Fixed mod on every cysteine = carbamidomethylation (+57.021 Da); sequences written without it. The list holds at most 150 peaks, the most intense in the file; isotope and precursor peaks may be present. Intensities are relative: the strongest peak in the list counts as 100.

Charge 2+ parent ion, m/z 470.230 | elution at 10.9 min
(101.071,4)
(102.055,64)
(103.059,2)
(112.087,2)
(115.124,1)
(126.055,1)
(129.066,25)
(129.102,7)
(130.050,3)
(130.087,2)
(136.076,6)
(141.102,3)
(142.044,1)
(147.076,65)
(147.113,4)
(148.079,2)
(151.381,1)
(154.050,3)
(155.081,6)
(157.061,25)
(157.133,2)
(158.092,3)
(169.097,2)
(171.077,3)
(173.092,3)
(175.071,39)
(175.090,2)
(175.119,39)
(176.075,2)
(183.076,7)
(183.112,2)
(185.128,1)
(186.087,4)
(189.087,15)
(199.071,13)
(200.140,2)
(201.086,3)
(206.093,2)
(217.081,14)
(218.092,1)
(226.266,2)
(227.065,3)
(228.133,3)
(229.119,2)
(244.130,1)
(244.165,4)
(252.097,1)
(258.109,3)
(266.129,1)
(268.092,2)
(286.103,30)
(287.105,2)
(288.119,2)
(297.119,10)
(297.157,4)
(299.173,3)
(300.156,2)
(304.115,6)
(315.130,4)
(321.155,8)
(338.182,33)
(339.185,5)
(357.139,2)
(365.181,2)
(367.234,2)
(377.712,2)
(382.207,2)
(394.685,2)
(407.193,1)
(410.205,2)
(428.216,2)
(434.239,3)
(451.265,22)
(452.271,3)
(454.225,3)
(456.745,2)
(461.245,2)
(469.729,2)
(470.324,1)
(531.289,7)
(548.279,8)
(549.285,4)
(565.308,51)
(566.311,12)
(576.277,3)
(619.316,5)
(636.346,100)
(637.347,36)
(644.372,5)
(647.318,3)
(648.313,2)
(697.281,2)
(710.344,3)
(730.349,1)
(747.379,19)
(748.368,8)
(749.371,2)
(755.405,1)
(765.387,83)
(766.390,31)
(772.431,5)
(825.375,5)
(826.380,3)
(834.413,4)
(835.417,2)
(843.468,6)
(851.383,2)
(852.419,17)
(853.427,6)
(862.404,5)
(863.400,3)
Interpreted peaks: 102.06 [immonium E]; 103.06 [immonium E iso1]; 112.09 [immonium R-NH3]; 136.08 [immonium Y]; 147.08 [a2]; 148.08 [a2 iso1]; 157.06 [b2-H2O]; 158.09 [y1-NH3]; 173.09 [internal-EA-CO]; 175.07 [b2]; 175.12 [y1]; 176.08 [b2 iso1]; 183.08 [internal-EA-H2O]; 186.09 [internal-AN]; 189.09 [internal-SE-CO]; 199.07 [internal-SE-H2O]; 200.14 [internal-NL-CO]; 201.09 [internal-EA]; 217.08 [internal-SE]; 228.13 [internal-NL]; 286.10 [b3-H2O]; 287.11 [b3-H2O iso1]; 288.12 [internal-SEA]; 297.12 [internal-EAN-H2O]; 299.17 [internal-ANL]; 304.12 [b3]; 315.13 [internal-EAN]; 321.16 [y2-NH3]; 338.18 [y2]; 339.19 [y2 iso1]; 357.14 [b4-H2O]; 428.22 [internal-EANL]; 434.24 [y3-NH3]; 451.27 [y3]; 452.27 [y3 iso1]; 548.28 [y4-NH3]; 549.29 [y4-NH3 iso1]; 565.31 [y4]; 566.31 [y4 iso1]; 619.32 [y5-NH3]; 636.35 [y5]; 637.35 [y5 iso1]; 747.38 [y6-H2O]; 748.37 [y6-NH3]; 749.37 [y6-NH3 iso1]; 765.39 [y6]; 766.39 [y6 iso1]; 834.41 [y7-H2O]; 835.42 [y7-H2O iso1]; 852.42 [y7]; 853.43 [y7 iso1]
Proposed peptides:
1. SSEANLYR: confident
Modifications: none | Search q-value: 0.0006 | Order taken from the database: none

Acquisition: Digest: trypsin. Analysis was carried out on Orbitrap Exploris 480.